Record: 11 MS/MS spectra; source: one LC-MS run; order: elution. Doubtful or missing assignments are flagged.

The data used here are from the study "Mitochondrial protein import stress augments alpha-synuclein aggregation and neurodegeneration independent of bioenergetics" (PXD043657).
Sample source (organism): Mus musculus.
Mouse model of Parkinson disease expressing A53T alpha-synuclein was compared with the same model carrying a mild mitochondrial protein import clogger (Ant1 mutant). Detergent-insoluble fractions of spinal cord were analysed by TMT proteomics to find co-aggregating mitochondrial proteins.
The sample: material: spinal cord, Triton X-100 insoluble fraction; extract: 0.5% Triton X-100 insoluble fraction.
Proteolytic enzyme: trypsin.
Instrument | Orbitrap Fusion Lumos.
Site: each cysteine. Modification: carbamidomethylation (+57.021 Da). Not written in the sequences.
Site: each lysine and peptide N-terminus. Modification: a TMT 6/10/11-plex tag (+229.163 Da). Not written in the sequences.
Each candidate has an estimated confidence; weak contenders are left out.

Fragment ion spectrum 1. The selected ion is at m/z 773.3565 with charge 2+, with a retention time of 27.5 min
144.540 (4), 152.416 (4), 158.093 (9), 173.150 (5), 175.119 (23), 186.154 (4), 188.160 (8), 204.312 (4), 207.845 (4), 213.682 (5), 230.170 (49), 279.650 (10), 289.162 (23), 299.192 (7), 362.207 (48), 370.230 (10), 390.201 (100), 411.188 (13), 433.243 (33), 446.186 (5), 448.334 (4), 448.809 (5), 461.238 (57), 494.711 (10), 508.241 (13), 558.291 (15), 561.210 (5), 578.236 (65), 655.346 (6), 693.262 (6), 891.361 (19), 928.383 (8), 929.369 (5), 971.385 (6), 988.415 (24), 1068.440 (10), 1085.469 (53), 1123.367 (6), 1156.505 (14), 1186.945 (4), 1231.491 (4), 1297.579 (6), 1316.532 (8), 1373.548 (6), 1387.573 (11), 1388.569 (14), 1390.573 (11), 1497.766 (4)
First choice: CAPPPTDCEGGR
P(correct): 99%
Ion assignments: y1-NH3 (158.09), y1 (175.12), whole tag (230.17), y3 (289.16), a1 (362.21), b1 (390.20), internal PPTD (411.19), a2 (433.24), y8^2 (446.19), b2 (461.24), y9^2 (494.71), internal PPPTD (508.24), b3 (558.29), y5-NH3 (561.21), y5 (578.24), b4 (655.35), y6 (693.26), y8 (891.36), y9-NH3 (971.39), y9 (988.42), y10-NH3 (1068.44), y10 (1085.47), y11 (1156.51)

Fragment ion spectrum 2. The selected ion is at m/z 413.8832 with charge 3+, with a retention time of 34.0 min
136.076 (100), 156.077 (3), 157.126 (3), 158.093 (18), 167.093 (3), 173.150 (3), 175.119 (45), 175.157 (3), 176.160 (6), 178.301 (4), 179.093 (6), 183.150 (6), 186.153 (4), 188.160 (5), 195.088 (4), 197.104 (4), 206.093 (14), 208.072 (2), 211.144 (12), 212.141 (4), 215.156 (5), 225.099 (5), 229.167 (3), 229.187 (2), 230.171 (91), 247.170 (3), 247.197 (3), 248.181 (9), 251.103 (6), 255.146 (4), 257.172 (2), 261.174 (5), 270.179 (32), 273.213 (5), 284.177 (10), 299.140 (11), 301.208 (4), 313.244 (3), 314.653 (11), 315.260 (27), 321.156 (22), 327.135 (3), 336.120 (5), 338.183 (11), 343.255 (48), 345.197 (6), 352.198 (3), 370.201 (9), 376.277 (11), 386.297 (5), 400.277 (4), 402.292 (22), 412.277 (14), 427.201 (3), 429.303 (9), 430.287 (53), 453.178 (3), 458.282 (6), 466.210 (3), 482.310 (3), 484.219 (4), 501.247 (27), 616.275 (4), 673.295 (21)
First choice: LSHGDYYR
P(correct): 99%
Ion assignments: immonium Y (136.08), y1-NH3 (158.09), internal HG-CO (167.09), y1 (175.12), internal HG (195.09), internal SH-CO (197.10), internal SH (225.10), whole tag (230.17), b3^2 (284.18), internal YY-CO (299.14), a1 (315.26), y2-NH3 (321.16), internal YY (327.14), internal GDY (336.12), y2 (338.18), b1 (343.26), b5^2 (370.20), a2 (402.29), b2-H2O (412.28), b2 (430.29), y3-NH3 (484.22), y3 (501.25), y4 (616.28), y5 (673.30)

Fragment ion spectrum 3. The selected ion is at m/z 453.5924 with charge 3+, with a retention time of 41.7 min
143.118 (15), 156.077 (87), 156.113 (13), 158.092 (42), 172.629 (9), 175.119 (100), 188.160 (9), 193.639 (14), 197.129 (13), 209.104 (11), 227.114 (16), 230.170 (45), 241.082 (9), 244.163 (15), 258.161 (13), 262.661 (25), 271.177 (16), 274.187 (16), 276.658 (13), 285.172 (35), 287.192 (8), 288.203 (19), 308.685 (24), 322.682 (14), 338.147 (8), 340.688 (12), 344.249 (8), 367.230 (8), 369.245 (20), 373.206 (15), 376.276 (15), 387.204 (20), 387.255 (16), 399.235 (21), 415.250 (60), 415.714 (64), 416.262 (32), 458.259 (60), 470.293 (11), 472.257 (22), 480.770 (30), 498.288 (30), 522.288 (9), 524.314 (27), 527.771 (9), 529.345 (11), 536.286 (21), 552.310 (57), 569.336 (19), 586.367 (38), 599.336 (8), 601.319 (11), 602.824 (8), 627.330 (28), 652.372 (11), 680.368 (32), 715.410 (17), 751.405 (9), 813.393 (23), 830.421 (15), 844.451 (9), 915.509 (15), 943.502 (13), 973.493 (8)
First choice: REEEGIQLR
P(correct): 65%
Other contenders: REEEGLQLR, 30%
Ion assignments (first sequence): y1-NH3 (158.09), y1 (175.12), b1^2 (193.64), whole tag (230.17), b2^2 (258.16), y2-NH3 (271.18), y5-NH3^2 (285.17), y2 (288.20), b3^2 (322.68), b4^2 (387.20), y3-NH3 (399.24), b5^2 (415.71), y3 (416.26), b6^2 (472.26), b2-NH3 (498.29), b7-NH3^2 (527.77), y4 (529.35), b7^2 (536.29), y5-NH3 (569.34), y5 (586.37), b3-NH3 (627.33), y6 (715.41), b5-NH3 (813.39), b5 (830.42), y7 (844.45), a6 (915.51), b6 (943.50), y8 (973.49)

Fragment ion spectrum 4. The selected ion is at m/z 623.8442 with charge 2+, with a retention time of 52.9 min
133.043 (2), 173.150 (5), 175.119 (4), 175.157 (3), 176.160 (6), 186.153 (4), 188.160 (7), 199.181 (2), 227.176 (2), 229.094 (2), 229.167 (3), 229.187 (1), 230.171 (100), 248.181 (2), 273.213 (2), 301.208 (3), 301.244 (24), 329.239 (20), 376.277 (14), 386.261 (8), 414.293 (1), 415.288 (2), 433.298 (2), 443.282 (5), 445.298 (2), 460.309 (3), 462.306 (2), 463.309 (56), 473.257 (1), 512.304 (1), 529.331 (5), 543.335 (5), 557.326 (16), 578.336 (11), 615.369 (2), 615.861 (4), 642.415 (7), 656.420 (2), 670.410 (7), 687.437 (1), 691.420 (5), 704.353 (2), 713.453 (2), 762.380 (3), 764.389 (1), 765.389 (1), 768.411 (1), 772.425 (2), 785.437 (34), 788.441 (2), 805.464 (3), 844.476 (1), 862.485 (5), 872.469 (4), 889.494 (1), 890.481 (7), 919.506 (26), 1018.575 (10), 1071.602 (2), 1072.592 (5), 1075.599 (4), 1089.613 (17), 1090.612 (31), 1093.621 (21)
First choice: ALEICQQR
P(correct): 90%
Ion assignments: immonium C(cam) (133.04), y1 (175.12), whole tag (230.17), a1 (273.21), b1 (301.21), b2 (414.29), b3 (543.34), b4 (656.42), y5 (704.35)
Likely co-fragmented peptide: VGGNLDSK, charge 2, m/z 624.37; its peaks: y1 (376.28), b2 (386.26), b3 (443.28), y2 (463.31), b4 (557.33), y3 (578.34), b5 (670.41), y4 (691.42), b6 (785.44), y5 (805.46), y6 (862.49), b7 (872.47), y7 (919.51)

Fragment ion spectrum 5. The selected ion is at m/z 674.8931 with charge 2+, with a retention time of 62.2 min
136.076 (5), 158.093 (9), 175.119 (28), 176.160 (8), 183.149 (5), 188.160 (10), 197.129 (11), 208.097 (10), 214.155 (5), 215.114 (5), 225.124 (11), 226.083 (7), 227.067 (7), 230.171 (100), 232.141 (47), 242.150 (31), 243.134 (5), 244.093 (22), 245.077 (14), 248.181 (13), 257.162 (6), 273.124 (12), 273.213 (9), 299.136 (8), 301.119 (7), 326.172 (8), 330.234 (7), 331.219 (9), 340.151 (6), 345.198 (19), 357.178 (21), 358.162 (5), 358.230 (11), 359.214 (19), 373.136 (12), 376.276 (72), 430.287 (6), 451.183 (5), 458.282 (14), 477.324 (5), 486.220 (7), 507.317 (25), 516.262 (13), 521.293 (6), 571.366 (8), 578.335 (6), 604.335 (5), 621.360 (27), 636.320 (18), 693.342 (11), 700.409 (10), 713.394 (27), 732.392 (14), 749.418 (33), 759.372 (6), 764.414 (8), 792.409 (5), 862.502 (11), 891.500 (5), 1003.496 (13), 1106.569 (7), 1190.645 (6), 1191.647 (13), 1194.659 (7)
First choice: EVIEASDK
P(correct): 99%
Ion assignments: whole tag (230.17), a1 (331.22), b1 (359.21), y1 (376.28), a2 (430.29), b2 (458.28), b3 (571.37), y3 (578.34), b4 (700.41), y6 (891.50)

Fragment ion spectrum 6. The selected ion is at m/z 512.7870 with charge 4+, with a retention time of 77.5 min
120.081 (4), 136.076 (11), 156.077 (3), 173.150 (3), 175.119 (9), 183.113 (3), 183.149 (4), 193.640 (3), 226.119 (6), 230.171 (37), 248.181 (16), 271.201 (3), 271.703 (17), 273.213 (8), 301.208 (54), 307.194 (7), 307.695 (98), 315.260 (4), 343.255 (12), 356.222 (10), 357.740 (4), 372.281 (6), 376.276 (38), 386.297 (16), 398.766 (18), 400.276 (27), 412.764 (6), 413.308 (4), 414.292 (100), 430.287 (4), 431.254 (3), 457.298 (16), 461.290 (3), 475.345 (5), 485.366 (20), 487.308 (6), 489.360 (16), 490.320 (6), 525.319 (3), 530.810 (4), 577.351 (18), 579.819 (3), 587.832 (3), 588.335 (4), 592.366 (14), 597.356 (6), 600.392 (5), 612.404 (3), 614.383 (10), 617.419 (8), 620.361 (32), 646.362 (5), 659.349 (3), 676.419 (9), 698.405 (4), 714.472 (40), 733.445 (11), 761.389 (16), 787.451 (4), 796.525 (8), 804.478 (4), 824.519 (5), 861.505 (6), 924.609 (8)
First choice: LSTDDLNSLIAHAHRR
P(correct): 90%
Ion assignments: y1 (175.12), whole tag (230.17), a1 (315.26), b1 (343.26), b2 (430.29), y9^2 (530.81), y10^2 (587.83), y10^2 13C (588.34), b4 (646.36), y5-NH3 (659.35), b5 (761.39)
Likely co-fragmented peptide: RLDPIPQLK, charge 3, m/z 513.33; its peaks: y1 (376.28), y2 (489.36), b3 (614.38), y3 (617.42), y4 (714.47), b5 (824.52), y6 (924.61)

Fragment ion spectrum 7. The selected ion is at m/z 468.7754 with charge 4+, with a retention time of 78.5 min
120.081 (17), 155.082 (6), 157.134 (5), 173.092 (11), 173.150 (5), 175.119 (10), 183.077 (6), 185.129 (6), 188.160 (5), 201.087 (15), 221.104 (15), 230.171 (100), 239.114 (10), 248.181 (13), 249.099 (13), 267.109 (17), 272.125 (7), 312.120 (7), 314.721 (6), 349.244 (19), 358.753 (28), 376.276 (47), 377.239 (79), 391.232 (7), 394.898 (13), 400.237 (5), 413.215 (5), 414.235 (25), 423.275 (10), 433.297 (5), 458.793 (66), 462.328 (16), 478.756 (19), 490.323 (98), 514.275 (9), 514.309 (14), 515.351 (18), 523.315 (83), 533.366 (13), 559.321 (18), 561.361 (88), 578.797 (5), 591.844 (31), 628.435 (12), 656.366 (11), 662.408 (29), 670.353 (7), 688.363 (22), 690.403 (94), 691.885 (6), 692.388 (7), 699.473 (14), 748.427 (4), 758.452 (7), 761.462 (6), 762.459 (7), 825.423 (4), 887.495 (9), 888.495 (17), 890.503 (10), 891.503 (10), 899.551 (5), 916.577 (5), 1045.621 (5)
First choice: FLAEHEAEALRK
P(correct): 99%
Ion assignments: immonium F (120.08), internal LA-CO (157.13), internal AE-CO (173.09), internal AE-H2O (183.08), internal LA (185.13), internal AE (201.09), whole tag (230.17), internal EH-CO (239.11), internal EH-H2O (249.10), internal EH (267.11), internal AEA (272.13), y3-NH3^2 (314.72), a1 (349.24), y4^2 (358.75), y1 (376.28), b1 (377.24), y8^3 (394.90), b5^2 (414.24), y5^2 (423.28), y6^2 (458.79), a2 (462.33), b6^2 (478.76), b2 (490.32), b7^2 (514.28), y7-H2O^2 (514.31), y2-NH3 (515.35), y7^2 (523.32), a3 (533.37), b3 (561.36), b8^2 (578.80), y8^2 (591.84), y3-NH3 (628.44), y9^2 (656.37), a4 (662.41), b4 (690.40), y10^2 (691.89), y10^2 13C (692.39), y4-NH3 (699.47), y11^2 (748.43), y6-NH3 (899.55), y6 (916.58), y7 (1045.62)

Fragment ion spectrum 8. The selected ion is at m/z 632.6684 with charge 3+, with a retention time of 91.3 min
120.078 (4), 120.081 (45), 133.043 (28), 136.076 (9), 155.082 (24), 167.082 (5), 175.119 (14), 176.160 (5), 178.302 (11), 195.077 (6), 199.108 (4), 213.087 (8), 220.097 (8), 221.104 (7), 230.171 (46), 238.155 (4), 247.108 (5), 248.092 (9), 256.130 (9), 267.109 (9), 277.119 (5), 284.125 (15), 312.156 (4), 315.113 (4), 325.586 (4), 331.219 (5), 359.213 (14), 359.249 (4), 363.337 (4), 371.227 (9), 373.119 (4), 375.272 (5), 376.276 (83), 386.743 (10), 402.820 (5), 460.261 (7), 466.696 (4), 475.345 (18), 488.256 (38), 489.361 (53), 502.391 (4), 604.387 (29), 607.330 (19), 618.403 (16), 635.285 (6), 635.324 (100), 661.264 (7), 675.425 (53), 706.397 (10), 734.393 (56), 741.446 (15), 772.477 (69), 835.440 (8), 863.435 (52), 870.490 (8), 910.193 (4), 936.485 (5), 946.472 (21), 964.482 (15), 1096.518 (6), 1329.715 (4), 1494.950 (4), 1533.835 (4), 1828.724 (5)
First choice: EEFVETCPGELK
P(correct): 99%
Ion assignments: immonium F (120.08), immonium C(cam) (133.04), internal PG (155.08), whole tag (230.17), internal EF (277.12), internal PGE (284.13), internal CPG (315.11), a1 (331.22), b1 (359.21), y1-NH3 (359.25), y1 (376.28), y5^2 (386.74), a2 (460.26), b2 (488.26), y2 (489.36), a3 (607.33), y3 (618.40), b3 (635.32), y4 (675.43), a4 (706.40), b4 (734.39), y5 (772.48), a5 (835.44), b5 (863.44), a6 (936.49), b6-H2O (946.47), b6 (964.48)

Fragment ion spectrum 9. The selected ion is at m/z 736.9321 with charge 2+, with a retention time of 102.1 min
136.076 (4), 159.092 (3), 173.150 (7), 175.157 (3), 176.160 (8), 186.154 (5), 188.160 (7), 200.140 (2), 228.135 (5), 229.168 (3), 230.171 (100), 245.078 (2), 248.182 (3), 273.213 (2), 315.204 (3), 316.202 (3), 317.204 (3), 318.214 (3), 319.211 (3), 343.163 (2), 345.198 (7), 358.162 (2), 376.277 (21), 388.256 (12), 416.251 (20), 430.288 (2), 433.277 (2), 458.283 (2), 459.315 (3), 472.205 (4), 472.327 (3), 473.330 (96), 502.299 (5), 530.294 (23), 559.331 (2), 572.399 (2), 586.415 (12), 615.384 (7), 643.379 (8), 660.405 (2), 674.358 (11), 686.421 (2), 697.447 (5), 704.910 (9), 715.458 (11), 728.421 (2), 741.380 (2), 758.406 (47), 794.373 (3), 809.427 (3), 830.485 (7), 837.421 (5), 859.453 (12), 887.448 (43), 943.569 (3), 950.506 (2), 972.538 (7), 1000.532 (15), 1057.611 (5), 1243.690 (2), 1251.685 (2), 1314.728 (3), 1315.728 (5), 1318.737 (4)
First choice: WNLDELPK
P(correct): 99%
Ion assignments: immonium W (159.09), internal NL-CO (200.14), internal NL (228.14), whole tag (230.17), internal DE (245.08), internal NLD (343.16), internal LDE (358.16), y1 (376.28), a1 (388.26), b1 (416.25), internal NLDE (472.21), y2 (473.33), a2 (502.30), b2 (530.29), y3 (586.42), a3 (615.38), b3 (643.38), y4-H2O (697.45), y4 (715.46), precursor-NH3^2 (728.42), b4-NH3 (741.38), b4 (758.41), y5 (830.49), a5 (859.45), b5 (887.45), y6 (943.57), a6 (972.54), b6 (1000.53), y7 (1057.61)

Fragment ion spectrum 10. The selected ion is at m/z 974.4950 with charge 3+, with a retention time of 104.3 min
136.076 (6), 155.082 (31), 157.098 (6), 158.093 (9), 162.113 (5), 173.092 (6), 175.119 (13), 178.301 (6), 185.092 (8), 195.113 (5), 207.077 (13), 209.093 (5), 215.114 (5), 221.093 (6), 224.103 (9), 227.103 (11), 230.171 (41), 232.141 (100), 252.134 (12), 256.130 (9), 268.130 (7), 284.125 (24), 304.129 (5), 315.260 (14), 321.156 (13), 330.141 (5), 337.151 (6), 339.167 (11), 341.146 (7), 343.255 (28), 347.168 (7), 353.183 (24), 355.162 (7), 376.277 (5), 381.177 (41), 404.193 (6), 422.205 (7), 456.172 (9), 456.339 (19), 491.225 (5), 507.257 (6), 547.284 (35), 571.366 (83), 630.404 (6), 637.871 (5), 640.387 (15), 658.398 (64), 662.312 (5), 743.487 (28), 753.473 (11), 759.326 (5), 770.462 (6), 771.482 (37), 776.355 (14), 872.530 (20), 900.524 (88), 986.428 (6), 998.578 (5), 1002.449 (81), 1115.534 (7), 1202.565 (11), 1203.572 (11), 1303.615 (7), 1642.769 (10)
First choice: LLDSLEPPGEPGPSTSIPENDTVDGR
P(correct): 99%
Ion assignments: internal PG (155.08), internal PS-CO (157.10), y1-NH3 (158.09), y1 (175.12), internal PS (185.09), internal PP (195.11), internal EP-H2O (209.09), y2-NH3 (215.11), internal EP (227.10), whole tag (230.17), y2 (232.14), internal PPG (252.13), internal PGE (284.13), a1 (315.26), y3-NH3 (330.14), internal PGPS (339.17), internal PEN (341.15), b1 (343.26), y3 (347.17), internal EPPG (381.18), internal PEND (456.17), b2 (456.34), y5 (547.28), b3 (571.37), a4 (630.40), b4-H2O (640.39), b4 (658.40), y6 (662.31), a5 (743.49), b5-H2O (753.47), y7-NH3 (759.33), b5 (771.48), y7 (776.36), a6 (872.53), b6 (900.52), y9 (1002.45), y10 (1115.53), y11 (1202.57), y11 13C (1203.57), y12 (1303.62)

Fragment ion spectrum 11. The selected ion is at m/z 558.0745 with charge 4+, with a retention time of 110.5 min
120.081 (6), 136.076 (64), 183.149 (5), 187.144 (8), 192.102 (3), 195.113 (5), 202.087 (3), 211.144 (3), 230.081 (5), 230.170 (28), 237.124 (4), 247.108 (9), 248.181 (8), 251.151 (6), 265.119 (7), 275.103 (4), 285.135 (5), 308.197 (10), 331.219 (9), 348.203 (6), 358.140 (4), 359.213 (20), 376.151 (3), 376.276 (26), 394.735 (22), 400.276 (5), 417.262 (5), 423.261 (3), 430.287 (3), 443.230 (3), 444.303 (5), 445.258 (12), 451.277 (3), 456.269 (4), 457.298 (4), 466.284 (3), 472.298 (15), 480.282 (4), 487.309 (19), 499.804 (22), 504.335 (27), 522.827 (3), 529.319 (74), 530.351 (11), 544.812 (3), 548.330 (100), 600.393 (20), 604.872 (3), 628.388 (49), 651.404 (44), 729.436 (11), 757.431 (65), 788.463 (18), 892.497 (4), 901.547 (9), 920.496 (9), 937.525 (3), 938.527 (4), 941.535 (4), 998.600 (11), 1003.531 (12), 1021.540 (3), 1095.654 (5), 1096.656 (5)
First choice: ELGVEYTLPPLHFQK
P(correct): 99%
Ion assignments: immonium F (120.08), immonium Y (136.08), internal LP-CO (183.15), internal PP (195.11), internal LP (211.14), whole tag (230.17), internal YT-CO (237.12), internal YT-H2O (247.11), internal LH (251.15), internal YT (265.12), internal HF (285.14), internal LPP (308.20), a1 (331.22), internal PLH (348.20), b1 (359.21), y1 (376.28), y4^2 (394.74), a2 (444.30), internal PPLH (445.26), y5^2 (451.28), b2 (472.30), y2-NH3 (487.31), y6^2 (499.80), y2 (504.34), b3 (529.32), y7^2 (548.33), a4 (600.39), y8^2 (604.87), b4 (628.39), y3 (651.40), a5 (729.44), b5 (757.43), y4 (788.46), a6 (892.50), y5 (901.55), b6 (920.50), y6 (998.60), b7-H2O (1003.53), b7 (1021.54), y7 (1095.65), y7 13C (1096.66)